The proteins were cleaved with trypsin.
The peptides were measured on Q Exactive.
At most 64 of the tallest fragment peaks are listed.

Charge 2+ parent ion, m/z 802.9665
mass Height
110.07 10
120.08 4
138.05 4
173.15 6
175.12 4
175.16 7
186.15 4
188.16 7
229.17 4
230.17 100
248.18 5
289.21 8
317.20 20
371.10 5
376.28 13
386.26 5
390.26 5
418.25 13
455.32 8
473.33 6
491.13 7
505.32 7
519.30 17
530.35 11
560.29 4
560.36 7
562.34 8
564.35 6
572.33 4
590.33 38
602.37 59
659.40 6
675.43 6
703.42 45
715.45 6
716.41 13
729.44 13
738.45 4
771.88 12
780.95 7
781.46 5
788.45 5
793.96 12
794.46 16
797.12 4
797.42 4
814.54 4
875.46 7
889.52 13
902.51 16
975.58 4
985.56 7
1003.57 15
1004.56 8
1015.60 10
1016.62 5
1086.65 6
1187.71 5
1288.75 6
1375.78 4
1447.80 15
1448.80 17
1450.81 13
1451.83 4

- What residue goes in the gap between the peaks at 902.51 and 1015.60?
  The peaks are 113.09 apart, matching leucine or isoleucine (L/I) with residue mass 113.08.

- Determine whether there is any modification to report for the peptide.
  Yes. Reportable: a TMT 6/10/11-plex tag on the N-terminus and a TMT 6/10/11-plex tag on K10.

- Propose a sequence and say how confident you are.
  [+229.1629]-STTALVSNPK[+229.1629]E
Chance of being right: 0.99

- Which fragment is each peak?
  230.17 = intact tag, 289.21 = a1, 317.20 = b1, 390.26 = a2, 418.25 = b2, 455.32 = internal-PK[+229.1629], 505.32 = y2, 519.30 = b3, 562.34 = a4, 572.33 = b4-H2O, 590.33 = b4, 602.37 = y3, 675.43 = a5, 703.42 = b5, 716.41 = y4, 729.44 = b10++, 793.96 = precursor-H2O++, 794.46 = precursor-NH3++, 889.52 = b7, 902.51 = y6, 985.56 = b8-H2O, 1003.57 = b8, 1015.60 = y7, 1086.65 = y8, 1288.75 = y10

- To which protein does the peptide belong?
  Transthyretin (TTR, A0A8C0YWX6), residues 137 to 147.

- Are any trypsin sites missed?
  Yes: after K10 (1 in all).

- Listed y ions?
  y2, y3, y4, y6, y7, y8 and y10.